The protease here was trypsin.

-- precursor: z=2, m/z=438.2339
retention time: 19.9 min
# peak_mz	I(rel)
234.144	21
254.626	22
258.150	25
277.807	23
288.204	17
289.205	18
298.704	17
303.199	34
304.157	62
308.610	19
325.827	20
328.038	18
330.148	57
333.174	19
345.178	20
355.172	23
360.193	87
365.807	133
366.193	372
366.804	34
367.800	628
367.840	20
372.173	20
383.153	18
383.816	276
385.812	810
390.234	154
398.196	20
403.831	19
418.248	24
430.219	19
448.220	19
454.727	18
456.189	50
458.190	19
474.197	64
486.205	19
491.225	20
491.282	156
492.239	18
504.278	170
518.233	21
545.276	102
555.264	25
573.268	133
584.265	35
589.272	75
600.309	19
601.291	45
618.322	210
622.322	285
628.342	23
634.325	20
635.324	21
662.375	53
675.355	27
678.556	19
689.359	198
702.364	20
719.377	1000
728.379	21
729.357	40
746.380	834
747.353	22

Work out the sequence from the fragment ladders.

Precursor m/z 438.2339, charge 2+, neutral mass 874.453 Da.

y series, C-terminal end first, starting from the mass of water plus a proton (19.018):
y ion 303.199: +284.181 = a gap, perhaps K + R
y ion 390.234: +87.035 = S
y ion 491.282: +101.048 = T
y ion 622.322: +131.040 = M
y ion 719.377: +97.055 = P
From the last y ion to the intact peptide (MH+): 156.08 = V with the terminal +57.02

The b ladder begins at 1.007 (a proton) and is read from the N-terminus:
b ion 573.268: +572.261 = an open gap
b ion 729.357: +156.089 = a gap, perhaps R, or G + V
Subtracting water and the last b ion from MH+: 128.09 = K

That gives (+57.02)-VPMTS<gap 156.089>K; these steps do not settle the rest.

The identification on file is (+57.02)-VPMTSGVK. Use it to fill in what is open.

GV accounts for the 156.089 gap (calc. 156.090).
Whole peptide: calculated 874.458 Da, measured 874.453.

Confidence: probable
Peaks accounted for: y(3)+ (303.199); int. PMT (330.148); int. TSGV (345.178); y(7)++ (360.193); y(4)+ (390.234); y(5)+ (491.282); a(5)+ (545.276); b(5)-H2O+ (555.264); b(5)+ (573.268); y(6)+ (622.322); y(7)+ (719.377); b(7)+ (729.357)